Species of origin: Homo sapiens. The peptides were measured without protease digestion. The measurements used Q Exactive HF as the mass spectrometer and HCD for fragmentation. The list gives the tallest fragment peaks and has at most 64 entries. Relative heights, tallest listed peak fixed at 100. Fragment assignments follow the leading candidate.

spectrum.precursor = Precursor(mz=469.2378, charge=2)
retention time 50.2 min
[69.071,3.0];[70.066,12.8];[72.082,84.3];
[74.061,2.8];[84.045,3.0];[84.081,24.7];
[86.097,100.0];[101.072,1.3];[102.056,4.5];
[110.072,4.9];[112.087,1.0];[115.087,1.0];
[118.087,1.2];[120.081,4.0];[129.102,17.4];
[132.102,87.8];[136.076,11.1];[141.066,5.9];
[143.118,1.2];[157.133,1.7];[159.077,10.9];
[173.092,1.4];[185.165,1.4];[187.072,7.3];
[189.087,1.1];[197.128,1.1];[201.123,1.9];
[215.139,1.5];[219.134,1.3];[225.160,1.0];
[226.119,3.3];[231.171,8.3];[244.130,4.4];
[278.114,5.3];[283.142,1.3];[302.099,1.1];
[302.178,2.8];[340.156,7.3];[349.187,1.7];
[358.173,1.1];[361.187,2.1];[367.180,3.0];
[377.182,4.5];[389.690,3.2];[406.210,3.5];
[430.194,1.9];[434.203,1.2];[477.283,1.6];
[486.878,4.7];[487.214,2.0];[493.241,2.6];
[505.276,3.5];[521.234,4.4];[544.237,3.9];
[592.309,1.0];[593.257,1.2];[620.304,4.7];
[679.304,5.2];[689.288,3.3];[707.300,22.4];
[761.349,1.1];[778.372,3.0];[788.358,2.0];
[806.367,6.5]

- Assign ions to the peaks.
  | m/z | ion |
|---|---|
| 72.082 | imm V |
| 84.045 | imm E-H2O |
| 84.081 | imm K-NH3 |
| 86.097 | imm L/I |
| 102.056 | imm E |
| 132.102 | y1 |
| 136.076 | imm Y |
| 159.077 | a2 |
| 187.072 | b2 |
| 231.171 | y2 |
| 244.130 | DK internal |
| 278.114 | GGY internal |
| 302.099 | b3 |
| 358.173 | DKGG internal |
| 377.182 | GGYV internal |
| 406.210 | KGGY internal |
| 430.194 | b4 |
| 487.214 | b5 |
| 544.237 | b6 |
| 679.304 | a7 |
| 689.288 | b7-H2O |
| 707.300 | b7 |
| 778.372 | a8 |
| 788.358 | b8-H2O |
| 806.367 | b8 |

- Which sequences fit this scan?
  1) GEDKGGYVI (0.99)

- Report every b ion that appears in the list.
  b2, b3, b4, b5, b6, b7 and b8.

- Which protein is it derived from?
  Phenylalanine--tRNA ligase beta subunit (FARSB, Q9NSD9), residues 527 to 535.

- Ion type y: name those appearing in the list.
  y1 and y2.

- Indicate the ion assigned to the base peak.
  The m/z 86.097 peak is imm L/I, meaning the immonium ion of leucine or isoleucine.